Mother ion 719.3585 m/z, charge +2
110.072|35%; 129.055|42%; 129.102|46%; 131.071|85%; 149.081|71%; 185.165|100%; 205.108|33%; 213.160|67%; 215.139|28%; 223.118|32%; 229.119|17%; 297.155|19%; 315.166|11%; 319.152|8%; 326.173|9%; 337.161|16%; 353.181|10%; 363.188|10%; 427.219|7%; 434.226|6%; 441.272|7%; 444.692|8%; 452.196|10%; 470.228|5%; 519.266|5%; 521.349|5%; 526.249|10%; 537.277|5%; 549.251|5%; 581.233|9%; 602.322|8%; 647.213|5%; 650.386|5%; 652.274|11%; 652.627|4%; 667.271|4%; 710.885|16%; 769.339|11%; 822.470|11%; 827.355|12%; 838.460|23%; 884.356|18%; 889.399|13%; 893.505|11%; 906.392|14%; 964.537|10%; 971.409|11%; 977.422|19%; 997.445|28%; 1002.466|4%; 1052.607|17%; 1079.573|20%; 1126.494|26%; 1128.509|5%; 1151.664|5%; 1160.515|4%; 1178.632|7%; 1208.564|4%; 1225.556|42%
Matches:
* VIVELDNEYSEK, almost certain, 99%
Modified residues: none; Theoretical neutral mass: 1436.7035 Da; Error: -0.7 ppm; Protein match: Coatomer subunit delta (PF3D7_1134800, Q8II16); Position in protein: 293-304; Species: Plasmodium falciparum; Residues the ladder does not order: V1-I2, N7-E8, S10-K12
Peak identities: {"363.188": "y3", "526.249": "y4", "769.339": "y6", "884.356": "y7", "997.445": "y8", "1126.494": "y9", "1225.556": "y10", "213.160": "b2", "441.272": "b4", "129.102": "y1-H2O", "185.165": "a2"}

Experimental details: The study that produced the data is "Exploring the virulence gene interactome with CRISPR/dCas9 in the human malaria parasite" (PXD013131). Taxonomy: Plasmodium falciparum 3D7. Conditions of this sample: strain: 3D7. enzyme=trypsin. Acquisition: HCD on Q Exactive HF-X.